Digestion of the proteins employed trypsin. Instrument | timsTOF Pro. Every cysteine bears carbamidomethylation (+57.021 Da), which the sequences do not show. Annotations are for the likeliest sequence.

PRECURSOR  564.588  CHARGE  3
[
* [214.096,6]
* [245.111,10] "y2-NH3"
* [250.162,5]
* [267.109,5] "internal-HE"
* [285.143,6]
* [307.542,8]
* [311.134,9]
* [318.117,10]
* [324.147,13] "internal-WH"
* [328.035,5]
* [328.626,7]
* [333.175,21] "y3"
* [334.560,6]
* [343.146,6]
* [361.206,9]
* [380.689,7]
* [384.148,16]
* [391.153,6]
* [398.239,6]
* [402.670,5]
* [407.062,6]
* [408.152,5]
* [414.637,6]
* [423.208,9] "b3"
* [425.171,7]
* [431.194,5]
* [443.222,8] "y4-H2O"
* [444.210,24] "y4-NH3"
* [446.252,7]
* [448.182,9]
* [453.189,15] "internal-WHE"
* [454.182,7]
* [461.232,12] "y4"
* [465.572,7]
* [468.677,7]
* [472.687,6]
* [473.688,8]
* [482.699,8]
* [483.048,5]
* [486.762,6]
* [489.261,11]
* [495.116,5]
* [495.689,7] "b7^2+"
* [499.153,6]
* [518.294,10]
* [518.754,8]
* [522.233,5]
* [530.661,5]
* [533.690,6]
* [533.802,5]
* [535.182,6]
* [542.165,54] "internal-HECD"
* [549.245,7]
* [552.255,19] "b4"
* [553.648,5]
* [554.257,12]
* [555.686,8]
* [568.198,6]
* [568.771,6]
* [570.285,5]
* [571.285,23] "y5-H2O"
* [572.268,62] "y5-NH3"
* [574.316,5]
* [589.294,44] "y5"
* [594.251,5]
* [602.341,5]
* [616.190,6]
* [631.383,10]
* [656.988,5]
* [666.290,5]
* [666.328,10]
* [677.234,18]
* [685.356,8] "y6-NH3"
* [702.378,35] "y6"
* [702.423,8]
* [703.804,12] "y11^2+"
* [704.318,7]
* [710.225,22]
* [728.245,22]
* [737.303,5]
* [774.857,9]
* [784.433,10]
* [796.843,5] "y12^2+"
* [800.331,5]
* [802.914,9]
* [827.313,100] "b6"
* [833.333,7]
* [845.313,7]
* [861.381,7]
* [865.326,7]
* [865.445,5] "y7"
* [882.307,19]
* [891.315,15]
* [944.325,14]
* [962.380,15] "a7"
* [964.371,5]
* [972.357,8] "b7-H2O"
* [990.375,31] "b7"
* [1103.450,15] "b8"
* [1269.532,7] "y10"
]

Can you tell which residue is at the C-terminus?
K = lysine.

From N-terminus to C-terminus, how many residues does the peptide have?
13 residues long.

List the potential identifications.
VWHECDYLQQADK
Match probability: 0.99
Other candidates: none

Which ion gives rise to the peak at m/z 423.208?
It is b3 at m/z 423.208: the first 3 residues (VWH), charge 1+.

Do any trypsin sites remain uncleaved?
Missed cleavages: none.

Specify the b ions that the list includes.
b3, b4, b6, b7 and b8.